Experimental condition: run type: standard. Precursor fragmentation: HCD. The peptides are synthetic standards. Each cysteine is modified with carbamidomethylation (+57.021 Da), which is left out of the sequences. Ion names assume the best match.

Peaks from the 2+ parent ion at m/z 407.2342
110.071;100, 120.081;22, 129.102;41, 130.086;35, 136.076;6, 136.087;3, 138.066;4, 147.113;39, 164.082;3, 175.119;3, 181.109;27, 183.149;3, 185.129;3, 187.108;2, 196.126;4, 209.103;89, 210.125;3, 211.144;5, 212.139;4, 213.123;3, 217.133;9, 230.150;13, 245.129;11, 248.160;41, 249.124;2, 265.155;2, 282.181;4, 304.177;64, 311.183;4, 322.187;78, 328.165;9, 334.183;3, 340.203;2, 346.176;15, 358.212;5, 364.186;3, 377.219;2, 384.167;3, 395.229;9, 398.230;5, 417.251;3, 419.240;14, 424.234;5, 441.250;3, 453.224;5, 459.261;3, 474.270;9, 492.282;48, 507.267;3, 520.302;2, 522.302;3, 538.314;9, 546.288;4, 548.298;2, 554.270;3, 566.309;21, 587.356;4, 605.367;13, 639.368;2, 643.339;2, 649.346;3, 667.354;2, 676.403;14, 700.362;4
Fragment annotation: 110.071 (imm(H)), 120.081 (imm(F)), 129.102 (y1-H2O), 130.086 (y1-NH3), 147.113 (y1), 181.109 (a2), 183.149 (LP-CO internal), 185.129 (AL internal), 209.103 (b2), 210.125 (b4 2+), 211.144 (LP internal), 217.133 (PF-CO internal), 230.150 (y2-H2O), 245.129 (PF internal), 248.160 (y2), 249.124 (FT internal), 282.181 (ALP internal), 304.177 (b3-H2O), 322.187 (b3), 328.165 (PFT-H2O internal), 334.183 (b6 2+), 346.176 (PFT internal), 358.212 (LPF internal), 377.219 (y3-H2O), 395.229 (y3), 398.230 (precursor-H2O 2+), 419.240 (b4), 459.261 (LPFT internal), 474.270 (y4-H2O), 492.282 (y4), 538.314 (a5), 548.298 (b5-H2O), 566.309 (b5), 587.356 (y5-H2O), 605.367 (y5), 649.346 (b6-H2O), 667.354 (b6), 676.403 (y6)
Top hit: HALPFTK (0.99)
Elemental formula: C39H60N10O9 | Error: -0.8 ppm | Matched intensity: 90% | Cleavages seen: 6 of 6 | Measured neutral mass: 812.454 Da | Order not fixed by the main ion series: none